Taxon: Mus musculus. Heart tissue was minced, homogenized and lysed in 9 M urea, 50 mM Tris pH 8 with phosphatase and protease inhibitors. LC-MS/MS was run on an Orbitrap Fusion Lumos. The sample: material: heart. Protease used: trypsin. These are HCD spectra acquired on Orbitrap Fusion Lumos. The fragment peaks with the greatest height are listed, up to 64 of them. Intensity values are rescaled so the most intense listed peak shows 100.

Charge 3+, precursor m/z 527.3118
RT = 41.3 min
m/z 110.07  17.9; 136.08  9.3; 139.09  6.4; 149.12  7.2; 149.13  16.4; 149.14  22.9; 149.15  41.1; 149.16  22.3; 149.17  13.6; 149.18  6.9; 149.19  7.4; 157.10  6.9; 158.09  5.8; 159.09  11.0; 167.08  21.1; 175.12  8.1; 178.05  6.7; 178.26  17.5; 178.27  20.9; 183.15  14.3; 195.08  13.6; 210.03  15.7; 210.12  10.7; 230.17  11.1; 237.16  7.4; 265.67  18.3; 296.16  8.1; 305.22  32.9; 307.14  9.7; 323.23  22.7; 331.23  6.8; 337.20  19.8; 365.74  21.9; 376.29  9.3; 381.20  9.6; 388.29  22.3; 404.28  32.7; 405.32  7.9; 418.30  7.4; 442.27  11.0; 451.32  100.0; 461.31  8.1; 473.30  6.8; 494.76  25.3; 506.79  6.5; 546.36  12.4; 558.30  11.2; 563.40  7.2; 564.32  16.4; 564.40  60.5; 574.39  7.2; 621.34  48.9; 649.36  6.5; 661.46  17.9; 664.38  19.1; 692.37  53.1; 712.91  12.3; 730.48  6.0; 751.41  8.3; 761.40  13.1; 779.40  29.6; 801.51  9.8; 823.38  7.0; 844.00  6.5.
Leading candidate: (tmtpro)-VC(cam)GASAS(-h2o)PLK(tmtpro)
Estimated confidence: 85%
Modifications: a TMTpro tag on the N-terminus, carbamidomethylation on C2, dehydration on S7 and a TMTpro tag on K10
Molecular formula: C57[13C]14H120N14[15N]4O19S
Calculated monoisotopic mass: 1578.9049 Da
Error: +5.5 ppm
Source protein: Myomesin 2 (Myom2, Q14BI5)
Organism: Mus musculus
Observed mass: 1578.914 Da
Order not fixed by the main ion series: none
Assigned peaks:
mz,ion
305.22,intact tag
331.23,y3++
365.74,y4++
376.29,a1
404.28,b1
451.32,y1
564.32,b2
564.40,y2
621.34,b3
661.46,y3
664.38,a4
692.37,b4
730.48,y4
751.41,a5
761.40,b5-H2O
779.40,b5
801.51,y5